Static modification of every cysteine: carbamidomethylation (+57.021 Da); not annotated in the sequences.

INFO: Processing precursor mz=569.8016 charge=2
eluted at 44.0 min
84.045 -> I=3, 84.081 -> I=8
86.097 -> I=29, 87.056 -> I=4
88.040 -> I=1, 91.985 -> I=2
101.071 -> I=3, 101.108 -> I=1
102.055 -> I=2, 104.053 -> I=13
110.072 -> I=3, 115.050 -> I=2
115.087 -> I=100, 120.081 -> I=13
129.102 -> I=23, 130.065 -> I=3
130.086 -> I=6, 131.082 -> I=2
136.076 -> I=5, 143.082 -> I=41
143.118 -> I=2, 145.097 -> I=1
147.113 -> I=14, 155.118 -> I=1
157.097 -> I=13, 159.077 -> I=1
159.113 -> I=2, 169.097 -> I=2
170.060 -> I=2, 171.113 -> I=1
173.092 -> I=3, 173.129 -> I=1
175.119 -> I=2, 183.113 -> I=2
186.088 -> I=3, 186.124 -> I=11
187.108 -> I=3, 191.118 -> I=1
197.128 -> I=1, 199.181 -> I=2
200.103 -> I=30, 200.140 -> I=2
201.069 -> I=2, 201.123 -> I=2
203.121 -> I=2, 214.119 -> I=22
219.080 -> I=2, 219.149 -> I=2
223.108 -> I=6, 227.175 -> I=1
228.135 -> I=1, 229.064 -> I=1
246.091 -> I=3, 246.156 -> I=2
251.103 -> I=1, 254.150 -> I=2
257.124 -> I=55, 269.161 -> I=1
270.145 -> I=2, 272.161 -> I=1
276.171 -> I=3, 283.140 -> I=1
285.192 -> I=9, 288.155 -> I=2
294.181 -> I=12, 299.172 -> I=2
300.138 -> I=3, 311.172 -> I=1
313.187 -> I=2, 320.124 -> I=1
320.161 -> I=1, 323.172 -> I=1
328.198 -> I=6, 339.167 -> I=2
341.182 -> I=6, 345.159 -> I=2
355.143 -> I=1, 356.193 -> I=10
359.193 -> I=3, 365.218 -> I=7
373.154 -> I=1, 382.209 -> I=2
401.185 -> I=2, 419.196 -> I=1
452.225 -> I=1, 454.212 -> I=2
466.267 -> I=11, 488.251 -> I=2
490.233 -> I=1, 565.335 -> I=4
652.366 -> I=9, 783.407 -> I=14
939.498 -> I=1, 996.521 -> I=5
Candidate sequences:
1) (carb)-VGGVMSVTAFK (90%)
Elemental formula: C50H83N13O15S | Mass error: +3.0 ppm | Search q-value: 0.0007 | Neutral mass: 1137.589 Da
Marked peaks: immonium K-NH3 at 84.081; internal-GG-CO at 87.056; immonium K at 101.108; immonium M at 104.053; internal-GG at 115.050; a1 at 115.087; immonium F at 120.081; y1-H2O at 129.102; y1-NH3 at 130.086; b1 at 143.082; internal-TA-CO at 145.097; y1 at 147.113; internal-GV at 157.097; internal-SV-CO at 159.113; internal-SV-H2O at 169.097; internal-TA at 173.092; internal-VT-CO at 173.129; internal-VT-H2O at 183.113; internal-SV at 187.108; b2 at 200.103; internal-MS-H2O at 201.069; internal-VT at 201.123; internal-GGV at 214.119; internal-MS at 219.080; internal-VTA-H2O at 254.150; b3 at 257.124; internal-SVT-H2O at 270.145; internal-VTA at 272.161; y2-H2O at 276.171; internal-SVT at 288.155; y2 at 294.181; internal-TAF at 320.161; a4 at 328.198; internal-GGVM at 345.159; b4 at 356.193; internal-SVTA at 359.193; y3 at 365.218; internal-MSVT at 419.196; y4 at 466.267; y5 at 565.335; y6 at 652.366; y7 at 783.407; y9 at 939.498; y10 at 996.521

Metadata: The peptides result from digestion with trypsin. Setup: Q Exactive, HCD.